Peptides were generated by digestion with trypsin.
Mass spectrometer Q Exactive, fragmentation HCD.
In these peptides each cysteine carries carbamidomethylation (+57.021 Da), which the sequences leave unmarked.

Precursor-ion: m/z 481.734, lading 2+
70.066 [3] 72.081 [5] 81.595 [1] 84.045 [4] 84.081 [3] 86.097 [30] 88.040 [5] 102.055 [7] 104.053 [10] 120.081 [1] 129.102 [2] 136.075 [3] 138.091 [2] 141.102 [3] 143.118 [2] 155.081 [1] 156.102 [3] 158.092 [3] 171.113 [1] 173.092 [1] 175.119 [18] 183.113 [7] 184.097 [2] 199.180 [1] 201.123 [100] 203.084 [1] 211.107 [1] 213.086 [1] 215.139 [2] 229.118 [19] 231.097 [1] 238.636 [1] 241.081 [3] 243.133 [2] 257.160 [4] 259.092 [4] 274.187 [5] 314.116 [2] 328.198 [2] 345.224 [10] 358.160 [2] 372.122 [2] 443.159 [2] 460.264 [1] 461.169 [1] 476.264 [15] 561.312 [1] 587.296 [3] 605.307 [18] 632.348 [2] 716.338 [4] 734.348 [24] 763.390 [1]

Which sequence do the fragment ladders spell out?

Neutral precursor mass: 961.453 Da, from m/z 481.734 at charge 2+.

Starting from water plus a proton (19.018), the y series reads from the C-terminus:
y1 175.119: +156.101 = R
y2 274.187: +99.068 = V
y3 345.224: +71.037 = A
y4 476.264: +131.040 = M
y5 605.307: +129.043 = E
y6 734.348: +129.041 = E
Intact peptide (MH+) less the final y ion: 228.11 = possibly D + L/I, or E + V, or M + P (order not shown)

Starting from a proton (1.007), the b series reads from the N-terminus:
b2 229.118: +228.111 = possibly D + L/I, or E + V, or M + P (order not shown)
b3 358.160: +129.042 = E

Sequence with mass gaps: <gap 228.111>EEMAVR.

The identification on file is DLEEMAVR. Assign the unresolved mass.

DL accounts for the 228.111 gap (calc. 228.111).
Whole peptide: calculated 961.454 Da, measured 961.453.

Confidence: confident
Fragment ions: y1+ 175.119; y2+ 274.187; y3+ 345.224; y4+ 476.264; y4++ 238.636; y5+ 605.307; y6+ 734.348; b2+ 229.118; b3+ 358.160; y1-NH3+ 158.092; y2-NH3+ 257.160; y3-NH3+ 328.198; y5-H2O+ 587.296; y6-H2O+ 716.338; b2-H2O+ 211.107; a1+ 88.040; a2+ 201.123; internal AV-CO 143.118; internal AV 171.113; internal MA 203.084; internal LE-CO 215.139; internal EE-CO 231.097; internal EE-H2O 241.081; internal LE 243.133; internal EE 259.092; internal EEMA 461.169; V immonium 72.081; E-H2O immonium 84.045; L/I immonium 86.097; E immonium 102.055; M immonium 104.053